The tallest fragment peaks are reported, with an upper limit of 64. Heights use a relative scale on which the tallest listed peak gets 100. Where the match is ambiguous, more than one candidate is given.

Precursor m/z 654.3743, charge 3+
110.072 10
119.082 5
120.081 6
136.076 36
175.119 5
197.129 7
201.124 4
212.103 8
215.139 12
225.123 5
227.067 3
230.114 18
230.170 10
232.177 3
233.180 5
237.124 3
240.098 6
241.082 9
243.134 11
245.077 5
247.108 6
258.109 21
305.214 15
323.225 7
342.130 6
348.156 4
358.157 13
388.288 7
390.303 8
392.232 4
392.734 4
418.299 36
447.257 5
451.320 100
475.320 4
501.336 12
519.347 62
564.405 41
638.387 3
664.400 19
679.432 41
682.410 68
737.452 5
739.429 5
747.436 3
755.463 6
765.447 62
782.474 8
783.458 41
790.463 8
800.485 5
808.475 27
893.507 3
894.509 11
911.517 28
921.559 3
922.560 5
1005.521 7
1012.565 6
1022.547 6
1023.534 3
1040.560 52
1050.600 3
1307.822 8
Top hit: [TMTpro]-LTYTQQ[Deamidated]LEDLK[TMTpro]
Certainty: 0.99
Also possible: none close
Modifications: a TMTpro tag on the N-terminus, deamidation on Q6 and a TMTpro tag on K11 | Chemical formula: C76[13C]14H147N15[15N]4O28 | Monoisotopic mass: 1960.1014 Da | Explained intensity: 79% | Backbone bonds with an ion: 10 of 10 | Taxon: Homo sapiens | Order taken from the database: none
Annotated peaks: 451.320 is y1 | 682.410 is b3 | 765.447 is b4-H2O | 519.347 is b2 | 1040.560 is b6 | 564.405 is y2 | 783.458 is b4 | 679.432 is y3 | 418.299 is b1 | 136.076 is imm. Y | 911.517 is b5 | 808.475 is y4 | 258.109 is int. QQ[Deamidated] | 664.400 is b3-H2O | 230.114 is int. TQ | 305.214 is whole tag | 501.336 is b2-H2O | 215.139 is int. Q[Deamidated]L-CO | 243.134 is int. Q[Deamidated]L | 390.303 is a1 | 212.103 is int. TQ-H2O | 790.463 is y4-H2O | 755.463 is a4 | 1012.565 is a6 | 1022.547 is b6-H2O | 245.077 is int. ED | 1023.534 is b6-NH3 | 893.507 is b5-H2O | 921.559 is y5 | 227.067 is int. ED-H2O | 1050.600 is y6

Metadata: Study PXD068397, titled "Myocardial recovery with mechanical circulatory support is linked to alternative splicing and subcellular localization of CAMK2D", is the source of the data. The sample originates from Homo sapiens. Heart tissue reduced/alkylated (TCEP, chloroacetamide), SP3 Lys-C/trypsin digestion, TiO2 then Fe-NTA phosphopeptide enrichment, TMTpro labelling, high-pH reversed-phase fractionation into 12 fractions, nanoLC C18 on Q Exactive HF-X, DDA top15 HCD. The digesting enzyme was trypsin. Run on Q Exactive HF-X. These are deconvoluted peaks, so an ion of higher charge, the precursor included, can appear at its 1+ m/z.